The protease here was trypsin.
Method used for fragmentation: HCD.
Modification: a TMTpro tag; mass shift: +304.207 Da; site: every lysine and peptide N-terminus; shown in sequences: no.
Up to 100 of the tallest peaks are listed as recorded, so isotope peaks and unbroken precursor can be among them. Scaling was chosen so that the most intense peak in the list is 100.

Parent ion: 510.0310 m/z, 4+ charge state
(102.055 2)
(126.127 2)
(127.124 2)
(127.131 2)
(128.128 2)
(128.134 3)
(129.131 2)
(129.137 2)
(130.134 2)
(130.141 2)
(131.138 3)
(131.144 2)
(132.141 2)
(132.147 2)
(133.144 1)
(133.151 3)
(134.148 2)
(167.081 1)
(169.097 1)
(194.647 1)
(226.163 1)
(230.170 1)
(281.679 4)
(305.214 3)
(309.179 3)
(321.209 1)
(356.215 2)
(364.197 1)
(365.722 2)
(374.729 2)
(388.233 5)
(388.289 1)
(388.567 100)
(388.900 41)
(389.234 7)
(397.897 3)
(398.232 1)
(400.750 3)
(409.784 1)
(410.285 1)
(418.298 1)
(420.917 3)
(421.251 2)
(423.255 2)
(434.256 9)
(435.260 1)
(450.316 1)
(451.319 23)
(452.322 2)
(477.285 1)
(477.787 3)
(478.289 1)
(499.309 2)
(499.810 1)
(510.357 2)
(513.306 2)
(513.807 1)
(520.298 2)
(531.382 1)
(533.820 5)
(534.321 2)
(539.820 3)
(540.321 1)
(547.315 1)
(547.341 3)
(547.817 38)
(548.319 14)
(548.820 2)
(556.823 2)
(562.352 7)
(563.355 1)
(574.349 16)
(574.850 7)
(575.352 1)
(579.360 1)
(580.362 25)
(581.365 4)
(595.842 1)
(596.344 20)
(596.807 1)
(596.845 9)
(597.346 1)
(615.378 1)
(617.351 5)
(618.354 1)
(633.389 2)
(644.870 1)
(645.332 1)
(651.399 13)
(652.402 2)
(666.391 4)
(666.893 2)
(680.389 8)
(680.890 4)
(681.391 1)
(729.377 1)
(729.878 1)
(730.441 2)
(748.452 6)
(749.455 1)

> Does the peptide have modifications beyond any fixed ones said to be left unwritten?
Yes, it is modified: phosphorylation on S8.

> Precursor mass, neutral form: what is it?
Evaluating 4 × (m/z − 1.00728) gives 2036.095 Da.

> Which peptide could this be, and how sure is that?
1) ELPRPGAS[Phospho]PPAEK (confidence 98%)

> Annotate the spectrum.
102.06: Imm-E | 126.13: reporter | 127.12: reporter | 127.13: reporter | 128.13: reporter | 128.13: reporter | 129.13: reporter | 129.14: reporter | 130.13: reporter | 130.14: reporter | 131.14: reporter | 131.14: reporter | 132.14: reporter | 132.15: reporter | 133.14: reporter | 133.15: reporter | 134.15: reporter | 169.10: internal-PA | 226.16: y1^2 | 281.68: y2-18^2 | 305.21: intact tag | 365.72: y4-18^2 | 374.73: y4^2 | 400.75: b4^2 | 423.26: y5^2 | 434.26: b1 | 435.26: b1 M+1 | 451.32: y1 | 452.32: y1 M+1 | 477.79: b6^2 | 478.29: b6^2 M+1 | 513.31: b7^2 | 513.81: b7^2 M+1 | 547.34: b2 | 547.82: b8-98^2 | 548.32: b8-98^2 M+1 | 548.82: b8-98^2 M+2 | 562.35: y2-18 | 563.36: y2-18 M+1 | 580.36: y2 | 581.37: y2 M+1 | 596.34: b9-98^2 | 596.81: b8^2 | 596.85: b9-98^2 M+1 | 597.35: b9-98^2 M+2 | 633.39: y3-18 | 644.87: b10-98^2 | 645.33: b9^2 | 651.40: y3 | 652.40: y3 M+1 | 680.39: b11-98^2 | 680.89: b11-98^2 M+1 | 681.39: b11-98^2 M+2 | 729.38: b11^2 | 729.88: b11^2 M+1 | 730.44: y4-18 | 748.45: y4 | 749.46: y4 M+1